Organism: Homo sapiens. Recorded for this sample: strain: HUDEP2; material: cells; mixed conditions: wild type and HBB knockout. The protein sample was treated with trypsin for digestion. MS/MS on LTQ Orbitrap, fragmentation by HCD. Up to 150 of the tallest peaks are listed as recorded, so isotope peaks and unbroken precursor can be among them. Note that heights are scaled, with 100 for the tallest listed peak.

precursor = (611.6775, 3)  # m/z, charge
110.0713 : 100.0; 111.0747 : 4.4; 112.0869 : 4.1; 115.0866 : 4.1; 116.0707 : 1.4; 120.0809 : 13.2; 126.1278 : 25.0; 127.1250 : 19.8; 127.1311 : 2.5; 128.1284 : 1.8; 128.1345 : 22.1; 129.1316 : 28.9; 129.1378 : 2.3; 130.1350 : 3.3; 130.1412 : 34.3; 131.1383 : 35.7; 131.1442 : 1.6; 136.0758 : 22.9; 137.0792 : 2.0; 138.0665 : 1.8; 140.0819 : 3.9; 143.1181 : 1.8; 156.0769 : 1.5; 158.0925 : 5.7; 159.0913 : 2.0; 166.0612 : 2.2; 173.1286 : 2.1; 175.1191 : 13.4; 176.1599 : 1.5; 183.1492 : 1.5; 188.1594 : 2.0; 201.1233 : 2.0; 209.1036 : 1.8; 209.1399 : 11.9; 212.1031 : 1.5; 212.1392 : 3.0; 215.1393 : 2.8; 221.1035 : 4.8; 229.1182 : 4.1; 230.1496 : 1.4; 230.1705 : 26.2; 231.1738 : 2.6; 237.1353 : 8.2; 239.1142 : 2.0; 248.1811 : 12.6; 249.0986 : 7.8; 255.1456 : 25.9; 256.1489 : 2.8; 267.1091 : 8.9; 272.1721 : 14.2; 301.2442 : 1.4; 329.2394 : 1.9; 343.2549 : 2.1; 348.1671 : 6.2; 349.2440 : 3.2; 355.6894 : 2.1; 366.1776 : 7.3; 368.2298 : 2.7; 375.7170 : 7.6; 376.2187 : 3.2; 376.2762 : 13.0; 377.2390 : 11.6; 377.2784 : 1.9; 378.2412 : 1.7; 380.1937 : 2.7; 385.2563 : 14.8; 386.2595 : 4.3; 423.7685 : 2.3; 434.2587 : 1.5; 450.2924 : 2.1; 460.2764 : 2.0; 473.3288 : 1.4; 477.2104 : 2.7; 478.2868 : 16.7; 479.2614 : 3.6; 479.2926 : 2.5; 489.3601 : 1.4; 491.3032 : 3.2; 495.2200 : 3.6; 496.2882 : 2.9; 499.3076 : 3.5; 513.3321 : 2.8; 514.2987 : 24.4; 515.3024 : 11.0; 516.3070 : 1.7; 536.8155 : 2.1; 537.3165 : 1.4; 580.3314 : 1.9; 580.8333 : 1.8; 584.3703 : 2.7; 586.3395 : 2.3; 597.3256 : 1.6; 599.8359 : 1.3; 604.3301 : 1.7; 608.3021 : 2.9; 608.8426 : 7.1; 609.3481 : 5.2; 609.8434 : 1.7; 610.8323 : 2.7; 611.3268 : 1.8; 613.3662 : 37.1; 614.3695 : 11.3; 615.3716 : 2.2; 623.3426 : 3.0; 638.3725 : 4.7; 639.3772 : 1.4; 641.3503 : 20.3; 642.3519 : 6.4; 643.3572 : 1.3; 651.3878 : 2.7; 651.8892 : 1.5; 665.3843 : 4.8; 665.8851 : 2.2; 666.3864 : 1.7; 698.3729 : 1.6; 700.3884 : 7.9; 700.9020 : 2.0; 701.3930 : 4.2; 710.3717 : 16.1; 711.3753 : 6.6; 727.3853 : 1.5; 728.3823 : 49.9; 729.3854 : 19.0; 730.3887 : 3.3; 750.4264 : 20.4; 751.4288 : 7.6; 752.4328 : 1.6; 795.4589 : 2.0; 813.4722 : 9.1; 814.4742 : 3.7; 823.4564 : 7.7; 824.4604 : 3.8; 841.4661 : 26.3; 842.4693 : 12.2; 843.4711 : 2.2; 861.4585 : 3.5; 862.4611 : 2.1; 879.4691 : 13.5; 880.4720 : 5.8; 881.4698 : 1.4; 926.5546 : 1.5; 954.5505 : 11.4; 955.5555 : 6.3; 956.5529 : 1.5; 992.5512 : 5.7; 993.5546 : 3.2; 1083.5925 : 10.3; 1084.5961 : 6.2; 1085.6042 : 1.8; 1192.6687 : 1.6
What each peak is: {"110.0713": "imm(H)", "728.3823": "b4", "613.3662": "y5", "131.1383": "reporter ion", "130.1412": "reporter ion", "129.1316": "reporter ion", "841.4661": "b5", "230.1705": "intact tag", "255.1456": "y2-NH3", "126.1278": "reporter ion", "514.2987": "y4", "136.0758": "imm(Y)", "128.1345": "reporter ion", "750.4264": "y6", "641.3503": "b3", "127.1250": "reporter ion", "729.3854": "b4 M+1", "478.2868": "b2", "710.3717": "b4-H2O", "385.2563": "y3", "272.1721": "y2", "879.4691": "y7", "175.1191": "y1", "120.0809": "imm(F)", "842.4693": "b5 M+1", "209.1399": "int HV-CO", "377.2390": "b1", "954.5505": "b6", "614.3695": "y5 M+1", "515.3024": "y4 M+1", "1083.5925": "b7", "813.4722": "a5", "267.1091": "int EH", "237.1353": "int HV", "700.3884": "a4", "249.0986": "int EH-H2O", "823.4564": "b5-H2O", "751.4288": "y6 M+1", "375.7170": "y6++", "366.1776": "int EHV", "711.3753": "b4-H2O M+1", "642.3519": "b3 M+1", "955.5555": "b6 M+1", "1084.5961": "b7 M+1", "348.1671": "int EHV-H2O", "880.4720": "y7 M+1", "992.5512": "y8", "158.0925": "y1-NH3", "111.0747": "imm(H) M+1", "386.2595": "y3 M+1", "701.3930": "a4 M+1", "112.0869": "imm(R-NH3)", "229.1182": "int VE", "824.4604": "b5-H2O M+1", "814.4742": "a5 M+1", "495.2200": "int EHVE", "479.2614": "int LEHV", "861.4585": "y7-H2O", "730.3887": "b4 M+2", "130.1350": "reporter ion", "993.5546": "y8 M+1", "349.2440": "a1", "376.2187": "y6++ M+1", "623.3426": "b3-H2O", "496.2882": "y4-H2O", "256.1489": "y2-NH3 M+1", "380.1937": "int LEH", "368.2298": "y3-NH3", "231.1738": "intact tag M+1", "479.2926": "b2 M+1", "127.1311": "reporter ion", "129.1378": "reporter ion", "843.4711": "b5 M+2", "615.3716": "y5 M+2", "173.1286": "int SL-CO", "862.4611": "y7-H2O M+1", "450.2924": "a2", "239.1142": "int EH-CO", "201.1233": "int SL", "137.0792": "imm(Y) M+1", "460.2764": "b2-H2O", "128.1284": "reporter ion", "1085.6042": "b7 M+2", "378.2412": "b1 M+1", "516.3070": "y4 M+2", "1192.6687": "y10", "752.4328": "y6 M+2", "131.1442": "reporter ion", "956.5529": "b6 M+2", "926.5546": "a6", "881.4698": "y7 M+2", "643.3572": "b3 M+2"}
Best match: [TMT6plex]-FTYSLLEHVELPR
Probability correct: 99%
Modifications: a TMT 6/10/11-plex tag on the N-terminus
Chemical formula: C83[13C]4H134N19[15N]O23
Calculated mass: 1832.0035 Da
Mass error: +3.9 ppm
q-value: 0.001
Observed mass: 1832.011 Da
Order not shown by the fragments: none